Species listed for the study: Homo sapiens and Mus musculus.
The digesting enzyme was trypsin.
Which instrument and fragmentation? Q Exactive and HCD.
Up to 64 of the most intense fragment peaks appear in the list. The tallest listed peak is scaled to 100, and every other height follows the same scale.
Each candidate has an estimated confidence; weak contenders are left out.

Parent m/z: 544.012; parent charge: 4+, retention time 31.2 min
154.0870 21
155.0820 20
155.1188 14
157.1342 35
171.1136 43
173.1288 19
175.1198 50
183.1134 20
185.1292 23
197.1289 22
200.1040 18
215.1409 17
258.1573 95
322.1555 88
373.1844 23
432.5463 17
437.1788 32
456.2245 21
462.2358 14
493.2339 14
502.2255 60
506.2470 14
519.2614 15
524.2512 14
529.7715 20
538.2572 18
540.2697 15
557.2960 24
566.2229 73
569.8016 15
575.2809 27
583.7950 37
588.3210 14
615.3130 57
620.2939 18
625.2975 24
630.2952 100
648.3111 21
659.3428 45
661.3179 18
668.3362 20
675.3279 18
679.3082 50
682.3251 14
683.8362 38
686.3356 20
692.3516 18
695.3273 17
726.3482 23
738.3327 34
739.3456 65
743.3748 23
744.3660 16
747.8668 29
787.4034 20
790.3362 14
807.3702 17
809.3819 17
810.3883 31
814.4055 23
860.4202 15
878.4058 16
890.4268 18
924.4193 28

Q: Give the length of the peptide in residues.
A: 18 residues in total.

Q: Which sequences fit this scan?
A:
  KALEDETKNHEAQIQ[+0.9840]DM[+15.9949]R 0.99

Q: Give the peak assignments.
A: 258.1573 y2-CH4SO | 322.1555 y2 | 566.2229 y4 | 739.3456 b13-NH3^2 | 502.2255 y4-CH4SO | 615.3130 y5-CH4SO | 175.1198 y1 | 679.3082 y5 | 683.8362 b12^2 | 583.7950 b10^2 | 157.1342 internal AL-CO | 437.1788 y3 | 747.8668 b13^2 | 575.2809 b10-NH3^2 | 557.2960 b5 | 814.4055 y7-CH4SO | 743.3748 y6-CH4SO | 185.1292 internal AL | 373.1844 y3-CH4SO | 456.2245 b12^3 | 648.3111 b11^2 | 183.1134 b2-NH3 | 668.3362 b6-H2O | 686.3356 b6 | 675.3279 b12-NH3^2 | 200.1040 internal AQ | 807.3702 y6 | 432.5463 b11^3 | 878.4058 y7 | 860.4202 b15-NH3^2 | 540.2697 b5-NH3 | 682.3251 y17^3 | 790.3362 y6-NH3